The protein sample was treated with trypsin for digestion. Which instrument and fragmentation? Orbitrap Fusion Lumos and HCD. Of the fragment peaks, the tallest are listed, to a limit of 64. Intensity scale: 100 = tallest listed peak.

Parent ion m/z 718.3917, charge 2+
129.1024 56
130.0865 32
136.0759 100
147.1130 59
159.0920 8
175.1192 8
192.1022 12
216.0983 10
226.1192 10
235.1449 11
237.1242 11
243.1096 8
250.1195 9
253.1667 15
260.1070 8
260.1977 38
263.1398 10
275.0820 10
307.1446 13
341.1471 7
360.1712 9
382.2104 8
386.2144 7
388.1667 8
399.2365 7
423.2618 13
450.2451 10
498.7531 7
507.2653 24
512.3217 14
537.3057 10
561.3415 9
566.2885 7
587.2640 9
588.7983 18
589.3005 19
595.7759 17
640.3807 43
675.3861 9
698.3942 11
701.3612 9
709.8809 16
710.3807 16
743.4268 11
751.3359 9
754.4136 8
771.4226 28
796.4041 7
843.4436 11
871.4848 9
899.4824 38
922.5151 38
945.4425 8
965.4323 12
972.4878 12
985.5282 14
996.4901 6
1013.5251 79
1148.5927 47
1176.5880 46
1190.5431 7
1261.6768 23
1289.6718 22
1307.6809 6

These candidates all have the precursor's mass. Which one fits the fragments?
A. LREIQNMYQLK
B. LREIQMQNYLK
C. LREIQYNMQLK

B fits best. How many b and y ions match? 10 for A, 17 for B and 9 for C.

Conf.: 99%
Annotation:
y1	147.1130
y2	260.1977
y3	423.2618
y4	537.3057
y6	796.4041
b3	399.2365
b4	512.3217
b5	640.3807
b6	771.4226
b6^2	386.2144
b7	899.4824
b7^2	450.2451
b8	1013.5251
b8^2	507.2653
b9	1176.5880
b9^2	588.7983
b10	1289.6718
y1-H2O	129.1024
y1-NH3	130.0865
b2-NH3	253.1667
b3-NH3	382.2104
b8-NH3	996.4901
b8-NH3^2	498.7531
a6	743.4268
a7	871.4848
a8	985.5282
a9	1148.5927
a10	1261.6768
parent-NH3^2	709.8809
int(QN)	243.1096
int(QM)	260.1070
int(QMQ)	388.1667
imm Y	136.0759
b9^2 iso1	589.3005
parent-NH3^2 iso1	710.3807